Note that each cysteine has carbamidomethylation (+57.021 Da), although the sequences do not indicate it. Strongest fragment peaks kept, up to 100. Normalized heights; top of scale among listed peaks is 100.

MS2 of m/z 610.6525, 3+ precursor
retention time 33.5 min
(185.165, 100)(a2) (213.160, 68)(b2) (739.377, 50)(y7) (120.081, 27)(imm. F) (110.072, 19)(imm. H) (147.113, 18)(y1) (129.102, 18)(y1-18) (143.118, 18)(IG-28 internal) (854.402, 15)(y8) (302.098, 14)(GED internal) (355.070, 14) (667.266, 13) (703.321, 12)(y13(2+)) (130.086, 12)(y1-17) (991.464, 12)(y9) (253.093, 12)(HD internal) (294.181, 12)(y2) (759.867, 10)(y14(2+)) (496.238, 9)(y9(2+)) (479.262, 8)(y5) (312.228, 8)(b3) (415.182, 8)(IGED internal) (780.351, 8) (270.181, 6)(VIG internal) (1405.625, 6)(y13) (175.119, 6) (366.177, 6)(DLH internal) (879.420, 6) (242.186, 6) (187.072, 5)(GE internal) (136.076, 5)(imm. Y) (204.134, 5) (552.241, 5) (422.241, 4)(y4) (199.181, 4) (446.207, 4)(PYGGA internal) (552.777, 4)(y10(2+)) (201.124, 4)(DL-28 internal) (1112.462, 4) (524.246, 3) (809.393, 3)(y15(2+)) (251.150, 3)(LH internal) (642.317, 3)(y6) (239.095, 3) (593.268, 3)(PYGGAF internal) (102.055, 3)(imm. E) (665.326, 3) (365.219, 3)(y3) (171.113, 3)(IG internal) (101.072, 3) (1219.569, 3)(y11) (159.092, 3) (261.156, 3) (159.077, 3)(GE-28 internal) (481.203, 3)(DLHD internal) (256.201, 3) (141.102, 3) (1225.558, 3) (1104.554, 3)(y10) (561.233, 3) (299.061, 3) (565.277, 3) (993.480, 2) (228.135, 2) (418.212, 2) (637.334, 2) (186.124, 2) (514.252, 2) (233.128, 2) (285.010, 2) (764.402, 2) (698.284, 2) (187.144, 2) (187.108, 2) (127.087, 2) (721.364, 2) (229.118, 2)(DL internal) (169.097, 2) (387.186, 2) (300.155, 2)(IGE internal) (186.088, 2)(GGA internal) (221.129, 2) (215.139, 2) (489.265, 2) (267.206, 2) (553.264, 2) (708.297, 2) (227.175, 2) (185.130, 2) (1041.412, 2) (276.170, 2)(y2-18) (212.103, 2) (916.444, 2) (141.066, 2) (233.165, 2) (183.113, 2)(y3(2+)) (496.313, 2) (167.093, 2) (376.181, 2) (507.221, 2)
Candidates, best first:
- VLVIGEDLHDPYGGAFK [99%]
Modifications: none; Monoisotopic mass: 1828.9359 Da; Error: -0.2 ppm; Explained intensity: 76%; Backbone bonds with an ion: 14 of 16; Residues whose order the peaks leave open: V1-L2, G5-E6

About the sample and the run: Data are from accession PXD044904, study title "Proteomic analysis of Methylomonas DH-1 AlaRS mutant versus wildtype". Sample source (organism): Methylomonas sp. Recorded for this sample: strain: DH-1; material: cells; medium: nitrate mineral salts medium with 20% methane. Protein digestion was performed with trypsin. Instrument used: Q Exactive Plus. Fragmentation used: HCD.